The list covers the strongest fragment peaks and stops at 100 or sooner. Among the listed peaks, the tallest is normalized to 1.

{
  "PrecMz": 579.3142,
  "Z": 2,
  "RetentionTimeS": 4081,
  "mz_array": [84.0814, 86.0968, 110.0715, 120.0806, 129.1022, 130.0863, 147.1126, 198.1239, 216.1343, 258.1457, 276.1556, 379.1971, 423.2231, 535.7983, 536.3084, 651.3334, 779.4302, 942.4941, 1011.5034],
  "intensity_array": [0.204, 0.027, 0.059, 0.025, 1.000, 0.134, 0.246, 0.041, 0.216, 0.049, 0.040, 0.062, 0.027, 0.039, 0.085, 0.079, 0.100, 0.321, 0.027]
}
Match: SKYKDLFEK
P(correct): 99%
Other contenders: nothing close
Molecular formula: C54H84N12O16 | Error: +0.9 ppm | Matched intensity: 97% | Bond coverage: 8 of 8 | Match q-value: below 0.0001 | From protein: Dihydrolipoyllysine-residue succinyltransferase component of 2-oxoglutarate dehydrogenase complex (sucB, Q88FB0) | Position in protein: 219-227
Annotation: y1-H2O (129.10), y7 (942.49), y1 (147.11), b2 (216.13), Imm-K-NH3 (84.08), y1-NH3 (130.09), y6 (779.43), y4 (536.31), y5 (651.33), b3 (379.20), y2-H2O (258.15), b2-H2O (198.12), y2 (276.16), y8^2 (535.80), y3 (423.22), Imm-L/I (86.10), Imm-F (120.08)

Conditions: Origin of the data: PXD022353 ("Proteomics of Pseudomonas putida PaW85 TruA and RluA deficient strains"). The origin of the sample is Pseudomonas putida KT2440. Sample details: strain: PaW85 (KT2440 isogenic); material: whole cells; genotype: wild type; medium: M9 glucose + casamino acids; time: mid-log phase. Protease used: trypsin. For these measurements the instrument was LTQ Orbitrap XL.